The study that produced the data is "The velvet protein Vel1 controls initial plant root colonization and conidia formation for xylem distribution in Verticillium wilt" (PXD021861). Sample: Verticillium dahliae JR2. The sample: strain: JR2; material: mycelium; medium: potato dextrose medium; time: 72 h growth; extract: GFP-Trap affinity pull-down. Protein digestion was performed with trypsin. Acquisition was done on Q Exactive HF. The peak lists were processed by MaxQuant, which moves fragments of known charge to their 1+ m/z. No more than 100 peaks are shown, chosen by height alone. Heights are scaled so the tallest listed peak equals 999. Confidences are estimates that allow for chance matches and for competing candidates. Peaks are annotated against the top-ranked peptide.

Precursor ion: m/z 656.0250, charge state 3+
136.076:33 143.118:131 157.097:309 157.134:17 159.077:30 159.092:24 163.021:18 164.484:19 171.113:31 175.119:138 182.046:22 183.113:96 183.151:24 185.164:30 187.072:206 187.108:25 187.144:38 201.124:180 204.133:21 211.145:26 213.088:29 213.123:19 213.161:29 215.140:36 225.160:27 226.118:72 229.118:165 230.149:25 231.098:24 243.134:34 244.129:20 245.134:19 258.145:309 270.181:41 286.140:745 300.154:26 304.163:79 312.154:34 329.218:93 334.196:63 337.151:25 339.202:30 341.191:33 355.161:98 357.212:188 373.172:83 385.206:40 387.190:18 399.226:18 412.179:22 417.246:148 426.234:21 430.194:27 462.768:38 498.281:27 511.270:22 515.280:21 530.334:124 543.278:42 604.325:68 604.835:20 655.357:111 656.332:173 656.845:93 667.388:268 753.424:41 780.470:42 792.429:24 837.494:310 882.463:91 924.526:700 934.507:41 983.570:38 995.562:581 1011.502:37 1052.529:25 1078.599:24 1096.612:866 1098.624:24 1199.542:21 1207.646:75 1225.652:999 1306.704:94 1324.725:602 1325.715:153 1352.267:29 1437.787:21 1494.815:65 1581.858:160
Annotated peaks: 143.118 is GI-CO internal; 157.097 is b2; 159.077 is AS internal; 171.113 is GI internal; 175.119 is y1; 185.164 is IV-CO internal; 187.072 is GE internal; 187.108 is VS internal; 201.124 is EV-CO internal; 213.088 is ET-H2O internal; 213.161 is IV internal; 215.140 is IE-CO internal; 226.118 is VSG-H2O internal; 229.118 is EV internal; 231.098 is ET internal; 243.134 is IE internal; 244.129 is VSG internal; 258.145 is a3; 270.181 is GIV internal; 286.140 is b3; 304.163 is y2; 334.196 is y5^2+; 357.212 is a4; 373.172 is GEVS internal; 385.206 is b4; 399.226 is GIVE internal; 417.246 is y3; 462.768 is y8^2+; 498.281 is y9^2+; 530.334 is y4; 604.325 is y11-H2O^2+; 667.388 is y5; 780.470 is y6; 837.494 is y7; 924.526 is y8; 995.562 is y9; 1078.599 is y10-H2O; 1096.612 is y10; 1207.646 is y11-H2O; 1225.652 is y11; 1306.704 is y12-H2O; 1324.725 is y12; 1437.787 is y13; 1494.815 is y14; 1581.858 is y15
Assignment: VGEVSGIVETASGLHIIER
Estimated probability: 99%
Could also be: none
PTMs: none | Formula: C85H144N24O29 | Calculated mass: 1965.0531 Da | Matched intensity: 82% | Order not fixed by the main ion series: V1-G2